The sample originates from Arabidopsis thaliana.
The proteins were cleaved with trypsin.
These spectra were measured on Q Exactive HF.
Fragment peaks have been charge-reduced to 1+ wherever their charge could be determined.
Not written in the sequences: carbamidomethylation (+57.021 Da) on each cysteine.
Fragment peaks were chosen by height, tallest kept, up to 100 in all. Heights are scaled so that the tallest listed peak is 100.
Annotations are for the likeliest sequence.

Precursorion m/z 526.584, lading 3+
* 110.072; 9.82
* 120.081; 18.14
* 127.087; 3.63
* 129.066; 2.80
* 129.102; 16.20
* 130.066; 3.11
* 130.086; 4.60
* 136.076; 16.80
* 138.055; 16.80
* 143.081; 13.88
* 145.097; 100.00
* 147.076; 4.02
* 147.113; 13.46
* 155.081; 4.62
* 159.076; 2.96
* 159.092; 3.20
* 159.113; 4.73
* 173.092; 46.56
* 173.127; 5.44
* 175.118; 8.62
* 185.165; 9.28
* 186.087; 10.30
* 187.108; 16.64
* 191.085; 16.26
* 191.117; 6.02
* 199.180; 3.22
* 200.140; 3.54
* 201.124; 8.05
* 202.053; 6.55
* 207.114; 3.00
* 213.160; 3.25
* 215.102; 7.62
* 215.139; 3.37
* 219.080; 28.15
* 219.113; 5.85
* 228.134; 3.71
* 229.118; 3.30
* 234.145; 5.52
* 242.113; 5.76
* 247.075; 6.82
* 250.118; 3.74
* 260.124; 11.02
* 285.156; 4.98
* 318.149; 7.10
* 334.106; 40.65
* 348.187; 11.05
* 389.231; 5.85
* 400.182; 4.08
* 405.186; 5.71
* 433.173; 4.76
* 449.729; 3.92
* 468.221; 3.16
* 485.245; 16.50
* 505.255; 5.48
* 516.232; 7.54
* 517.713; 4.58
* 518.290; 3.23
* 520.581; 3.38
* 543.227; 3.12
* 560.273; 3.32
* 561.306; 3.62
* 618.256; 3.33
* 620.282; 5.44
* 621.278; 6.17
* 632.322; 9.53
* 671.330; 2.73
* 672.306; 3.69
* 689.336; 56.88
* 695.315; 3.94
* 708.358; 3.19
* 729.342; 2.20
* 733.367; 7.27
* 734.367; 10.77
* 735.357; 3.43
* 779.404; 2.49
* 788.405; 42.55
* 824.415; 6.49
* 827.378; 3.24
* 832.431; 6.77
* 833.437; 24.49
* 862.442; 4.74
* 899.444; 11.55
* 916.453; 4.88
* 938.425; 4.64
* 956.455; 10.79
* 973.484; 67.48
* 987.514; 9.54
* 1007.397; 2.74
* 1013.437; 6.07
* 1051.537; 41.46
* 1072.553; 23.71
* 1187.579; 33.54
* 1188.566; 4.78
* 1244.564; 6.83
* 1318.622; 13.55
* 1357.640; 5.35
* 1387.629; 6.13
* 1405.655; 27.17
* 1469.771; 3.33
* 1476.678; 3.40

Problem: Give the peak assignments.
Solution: 147.113 (y1 +K); 234.145 (y2 +S); 348.187 (y3 +N); 485.245 (y4 +H); 689.336 (y6 +GF); 788.405 (y7 +V); 973.484 (y9 +GQ); 1072.553 (y10 +V); 1187.579 (y11 +D); 1318.622 (y12 +M); 1405.655 (y13 +S); 1476.678 (y14 +A); 173.092 (b2 +TA); 260.124 (b3 +S); 129.102 (y1-H2O); 130.086 (y1-NH3); 468.221 (y4-NH3); 671.330 (y6-H2O); 672.306 (y6-NH3); 899.444 (y8-NH3); 449.729 (y8-H2O^2); 956.455 (y9-NH3); 1387.629 (y13-H2O); 155.081 (b2-H2O); 242.113 (b3-H2O); 145.097 (a2); 520.581 (precursor-H2O^3); 159.076 (int(AS)); 186.087 (int(GQ)); 187.108 (int(DV-CO)); 191.085 (int(SM-CO)); 200.140 (int(QV-CO)); 215.102 (int(DV)); 219.080 (int(SM)); 228.134 (int(QV)); 247.075 (int(MD)); 285.156 (int(VGQ)); 334.106 (int(SMD)); 400.182 (int(DVGQ)); 433.173 (int(SMDV)); 110.072 (imm H); 120.081 (imm F)

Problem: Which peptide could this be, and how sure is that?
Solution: TASMDVGQVGFHNSK
How sure: 99%

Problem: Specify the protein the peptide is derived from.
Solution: (thale cress) hypothetical protein (AT9943_LOCUS18895, A0A7G2F741), residues 869 to 883; number of other genes with the same peptide: 1.

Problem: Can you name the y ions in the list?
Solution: y1, y2, y3, y4, y6, y7, y9, y10, y11, y12, y13 and y14.

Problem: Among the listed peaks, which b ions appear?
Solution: b2 and b3.

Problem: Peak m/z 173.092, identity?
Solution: m/z 173.092 is labelled b2, which refers to the first 2 residues (TA), charge 1+.